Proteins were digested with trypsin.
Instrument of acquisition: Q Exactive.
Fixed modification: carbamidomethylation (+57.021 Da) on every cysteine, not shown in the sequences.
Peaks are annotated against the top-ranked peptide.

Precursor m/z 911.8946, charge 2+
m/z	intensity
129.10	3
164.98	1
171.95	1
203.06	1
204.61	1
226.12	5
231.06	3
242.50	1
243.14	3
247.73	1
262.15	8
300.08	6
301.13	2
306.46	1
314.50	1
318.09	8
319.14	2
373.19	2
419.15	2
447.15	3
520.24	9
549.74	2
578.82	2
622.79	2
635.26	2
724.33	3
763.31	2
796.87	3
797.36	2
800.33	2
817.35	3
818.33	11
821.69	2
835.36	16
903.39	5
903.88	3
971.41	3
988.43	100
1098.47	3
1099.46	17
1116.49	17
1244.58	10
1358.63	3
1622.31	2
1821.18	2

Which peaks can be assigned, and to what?
262.15 y_2 +SR
520.24 y_4 +EE
635.26 y_5 +D
763.31 y_6 +Q
988.43 y_8 +PQ
1116.49 y_9 +Q
1244.58 y_10 +K
622.79 y_10++
1358.63 y_11 +N
796.87 y_13++ +SF
231.06 b_2 +DD
318.09 b_3 +S
835.36 b_7
971.41 y_8-NH3
1098.47 y_9-H2O
1099.46 y_9-NH3
549.74 y_9-H2O++
300.08 b_3-H2O
447.15 b_4-H2O
817.35 b_7-H2O
818.33 b_7-NH3
203.06 a_2
903.39 prec-NH3++
226.12 int(QP)
243.14 int(NK)

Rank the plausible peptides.
1. DDSFNKQPQQDEESR (near certain)

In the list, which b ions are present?
b2, b3 and b7.